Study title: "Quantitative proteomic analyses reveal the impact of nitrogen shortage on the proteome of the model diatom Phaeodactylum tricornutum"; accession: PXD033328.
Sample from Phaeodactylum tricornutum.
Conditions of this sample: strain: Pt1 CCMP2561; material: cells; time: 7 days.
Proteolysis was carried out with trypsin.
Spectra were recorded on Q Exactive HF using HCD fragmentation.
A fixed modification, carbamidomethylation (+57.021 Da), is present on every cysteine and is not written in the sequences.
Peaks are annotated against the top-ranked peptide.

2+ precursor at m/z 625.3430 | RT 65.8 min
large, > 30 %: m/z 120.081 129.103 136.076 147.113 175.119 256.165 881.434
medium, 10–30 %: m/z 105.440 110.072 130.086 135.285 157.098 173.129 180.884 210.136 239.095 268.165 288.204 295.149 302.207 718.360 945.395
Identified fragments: 129.103 = a2; 136.076 = immonium Y; 157.098 = b2; 175.119 = y1; 256.165 = b3; 288.204 = y2; 718.360 = y6; 881.434 = y7
Best match: GVVLYSVDELR
Est. probability: 99%
Modified residues: none | Calculated monoisotopic mass: 1248.6714 Da | Explained intensity: 52% | Cleavages seen: 6 of 10 | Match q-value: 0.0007 | Source protein: Cytochrome b5 heme-binding domain-containing protein (PTTT1_LOCUS47413, A0A8J9TLS5) | Position in protein: 286-296 | Neutral mass: 1248.671 Da